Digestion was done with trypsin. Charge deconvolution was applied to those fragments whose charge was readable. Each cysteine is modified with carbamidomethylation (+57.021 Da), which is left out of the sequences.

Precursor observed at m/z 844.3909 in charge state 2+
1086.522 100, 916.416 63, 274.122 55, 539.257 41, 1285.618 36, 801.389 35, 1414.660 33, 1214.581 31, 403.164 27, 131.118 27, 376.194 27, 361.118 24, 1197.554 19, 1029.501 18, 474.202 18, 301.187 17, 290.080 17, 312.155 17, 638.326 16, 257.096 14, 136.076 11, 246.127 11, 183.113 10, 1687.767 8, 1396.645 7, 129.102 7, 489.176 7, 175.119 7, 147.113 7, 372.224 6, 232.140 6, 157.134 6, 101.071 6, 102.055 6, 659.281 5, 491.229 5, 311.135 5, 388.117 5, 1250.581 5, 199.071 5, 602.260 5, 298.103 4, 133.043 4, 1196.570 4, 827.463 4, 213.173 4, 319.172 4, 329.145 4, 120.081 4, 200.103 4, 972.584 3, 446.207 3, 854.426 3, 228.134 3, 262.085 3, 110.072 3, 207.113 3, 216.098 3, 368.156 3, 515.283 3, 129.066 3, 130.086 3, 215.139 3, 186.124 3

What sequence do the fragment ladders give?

The neutral mass calculated from the precursor m/z 844.3909 and charge 2+ is 1686.767 Da.

Beginning at water plus a proton (19.018), read the y ions from the C-terminus:
y1 175.119: +156.101 = R
y2 232.140: +57.021 = G
y3 319.172: +87.032 = S
y4 376.194: +57.022 = G
y5 539.257: +163.063 = Y
y6 638.326: +99.069 = V
y7 801.389: +163.063 = Y
y8 916.416: +115.027 = D
y9 1029.501: +113.085 = L/I
y10 1086.522: +57.021 = G
y11 1214.581: +128.059 = Q
y12 1285.618: +71.037 = A
y13 1414.660: +129.042 = E
Remainder from the last y ion to MH+: 273.11 = a gap that fits C(+57.02) + L/I, or S + W (order open)

b series | from N-terminus | start H+ (1.007):
b2 274.122: +273.115 = a gap that fits C(+57.02) + L/I, or S + W (order open)
b3 403.164: +129.042 = E
b4 474.202: +71.038 = A
b5 602.260: +128.058 = Q
b6 659.281: +57.021 = G

Sequence with mass gaps: (273.115 Da)EAQGLDYVYGSGR. Leu and Ile weigh the same, so both are written L.

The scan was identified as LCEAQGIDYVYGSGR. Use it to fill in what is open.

LC[Carbamidomethyl] accounts for the 273.115 gap (calc. 273.115).
Total: 1686.767 Da calculated, 1686.767 Da from the precursor.

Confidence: very strong, 99%
Fragment annotation: 101.071 imm. Q; 102.055 imm. E; 133.043 imm. C(cam); 136.076 imm. Y; 175.119 y1; 200.103 int AQ; 232.140 y2; 246.127 a2; 262.085 int CE-CO; 274.122 b2; 290.080 int CE; 311.135 int EAQ-H2O; 319.172 y3; 329.145 int EAQ; 361.118 int CEA; 376.194 y4; 403.164 b3; 446.207 a4; 474.202 b4; 489.176 int CEAQ; 539.257 y5; 602.260 b5; 638.326 y6; 659.281 b6; 801.389 y7; 916.416 y8; 1029.501 y9; 1086.522 y10; 1196.570 y11-H2O; 1197.554 y11-NH3; 1214.581 y11; 1285.618 y12; 1396.645 y13-H2O; 1414.660 y13; 1687.767 prec